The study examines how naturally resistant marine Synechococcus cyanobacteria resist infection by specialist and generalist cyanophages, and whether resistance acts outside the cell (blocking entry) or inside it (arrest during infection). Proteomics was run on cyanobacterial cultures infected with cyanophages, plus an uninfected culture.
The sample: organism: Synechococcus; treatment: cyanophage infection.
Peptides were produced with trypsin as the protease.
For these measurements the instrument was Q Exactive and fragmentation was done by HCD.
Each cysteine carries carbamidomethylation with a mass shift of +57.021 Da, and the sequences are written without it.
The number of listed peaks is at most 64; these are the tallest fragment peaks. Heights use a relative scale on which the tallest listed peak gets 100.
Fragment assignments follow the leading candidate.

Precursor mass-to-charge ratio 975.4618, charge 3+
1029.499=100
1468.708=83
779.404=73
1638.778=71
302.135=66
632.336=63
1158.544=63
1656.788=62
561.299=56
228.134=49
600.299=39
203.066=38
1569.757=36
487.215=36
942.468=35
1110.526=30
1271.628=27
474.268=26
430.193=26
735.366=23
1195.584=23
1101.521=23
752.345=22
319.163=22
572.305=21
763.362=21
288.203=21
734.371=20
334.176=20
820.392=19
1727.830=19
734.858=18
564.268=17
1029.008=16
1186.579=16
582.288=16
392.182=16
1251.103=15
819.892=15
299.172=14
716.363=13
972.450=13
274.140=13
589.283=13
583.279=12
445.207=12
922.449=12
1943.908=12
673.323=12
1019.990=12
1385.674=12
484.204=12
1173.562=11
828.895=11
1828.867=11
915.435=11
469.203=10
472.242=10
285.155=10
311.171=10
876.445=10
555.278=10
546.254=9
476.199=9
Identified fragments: no ion series assigned
Peptide call: unidentified
Observed mass: 2923.364 Da